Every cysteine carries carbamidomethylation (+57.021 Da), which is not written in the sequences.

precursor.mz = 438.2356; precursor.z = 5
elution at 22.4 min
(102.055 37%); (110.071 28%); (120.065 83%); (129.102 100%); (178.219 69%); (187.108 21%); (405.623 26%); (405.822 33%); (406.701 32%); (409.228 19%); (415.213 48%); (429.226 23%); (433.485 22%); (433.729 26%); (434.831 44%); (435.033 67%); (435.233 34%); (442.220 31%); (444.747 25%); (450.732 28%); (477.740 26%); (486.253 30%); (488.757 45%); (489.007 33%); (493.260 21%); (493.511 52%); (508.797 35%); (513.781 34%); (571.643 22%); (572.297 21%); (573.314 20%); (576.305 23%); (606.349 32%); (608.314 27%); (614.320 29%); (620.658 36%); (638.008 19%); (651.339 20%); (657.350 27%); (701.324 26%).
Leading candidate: KAQETRDAAAEKARQAKDVT
Confidence in the match: high, 90%
Not ruled out: -
Mods: none
Theoretical neutral mass: 2186.1404 Da
Precursor mass error: +0.6 ppm
Backbone bonds with an ion: 9 of 19
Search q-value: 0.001
From protein: Predicted protein (LOC123446525, F2ECH4)
Residues: 200-219
Species: Hordeum vulgare
Measured neutral mass: 2186.142 Da
Interpreted peaks:
mz,ion
102.055,y_1-H2O
120.065,y_1
406.701,b_7-NH3^2
409.228,y_7^2
415.213,b_7^2
434.831,precursor-NH3^5
435.033,precursor-NH3^5 13C
435.233,precursor-NH3^5 13C2
442.220,b_8-NH3^2
444.747,y_8^2
450.732,b_8^2
477.740,b_9-NH3^2
486.253,b_9^2
508.797,y_9^2
573.314,y_10^2
620.658,y_17^3

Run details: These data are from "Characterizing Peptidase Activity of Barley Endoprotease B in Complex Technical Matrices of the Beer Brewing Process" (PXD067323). Species in the dataset: Hordeum vulgare subsp. vulgare and Komagataella phaffii. No enzymatic digestion preceded the measurement of these peptides. The measurements used Orbitrap Fusion Lumos as the mass spectrometer and HCD for fragmentation.